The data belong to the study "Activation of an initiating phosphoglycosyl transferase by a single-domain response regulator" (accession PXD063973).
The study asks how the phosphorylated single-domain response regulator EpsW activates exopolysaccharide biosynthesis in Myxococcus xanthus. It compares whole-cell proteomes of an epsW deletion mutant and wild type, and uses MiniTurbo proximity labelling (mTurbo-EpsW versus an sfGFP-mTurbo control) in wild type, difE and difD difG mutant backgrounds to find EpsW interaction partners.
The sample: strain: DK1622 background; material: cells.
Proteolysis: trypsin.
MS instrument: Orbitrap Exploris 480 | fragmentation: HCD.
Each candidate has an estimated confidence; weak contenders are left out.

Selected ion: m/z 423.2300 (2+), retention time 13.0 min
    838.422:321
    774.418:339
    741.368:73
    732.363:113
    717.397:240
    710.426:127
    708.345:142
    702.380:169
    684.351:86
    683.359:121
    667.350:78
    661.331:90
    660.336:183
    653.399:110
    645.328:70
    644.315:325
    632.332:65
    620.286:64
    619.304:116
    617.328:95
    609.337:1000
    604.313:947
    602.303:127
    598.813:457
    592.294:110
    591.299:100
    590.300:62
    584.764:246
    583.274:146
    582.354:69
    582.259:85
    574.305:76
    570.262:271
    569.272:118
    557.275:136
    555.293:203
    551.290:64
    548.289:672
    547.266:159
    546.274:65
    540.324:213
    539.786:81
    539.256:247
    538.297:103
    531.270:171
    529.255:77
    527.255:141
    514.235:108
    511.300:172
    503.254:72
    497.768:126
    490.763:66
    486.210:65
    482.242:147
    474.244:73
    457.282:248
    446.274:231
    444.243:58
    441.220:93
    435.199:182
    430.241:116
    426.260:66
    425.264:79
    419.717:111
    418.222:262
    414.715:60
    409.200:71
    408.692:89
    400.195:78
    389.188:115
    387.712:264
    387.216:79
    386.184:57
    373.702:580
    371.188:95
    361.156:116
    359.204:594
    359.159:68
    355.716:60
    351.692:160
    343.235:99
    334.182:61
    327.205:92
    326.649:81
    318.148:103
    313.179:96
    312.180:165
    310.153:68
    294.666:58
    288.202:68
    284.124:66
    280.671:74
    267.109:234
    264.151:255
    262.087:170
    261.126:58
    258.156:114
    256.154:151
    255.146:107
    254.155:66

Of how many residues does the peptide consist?
Length: 8 residues.

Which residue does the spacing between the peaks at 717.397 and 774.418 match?
Observed 57.021, residue mass 57.021, matched to glycine (G).

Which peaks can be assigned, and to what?
y6-64^2	327.205
y3	343.235
y7-64^2	355.716
y6^2	359.204
y7^2	387.712
b4	389.188
precursor-17^2	414.715
y4	457.282
b5-17	486.210
b6-64	538.297
a6	574.305
b6	602.303
y5	604.313
y6-64	653.399
y7-64	710.426
y6	717.397
y7	774.418

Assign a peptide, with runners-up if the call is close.
AGLM[Oxidation]NVPK (very strong, 98%)

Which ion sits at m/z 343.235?
The peak at m/z 343.235 comes from y3, that is, the last 3 residues (VPK), charge 1+.

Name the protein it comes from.
MotA/TolQ/ExbB proton channel family protein (MXAN_6862, Q1CX94), residues 103 to 110.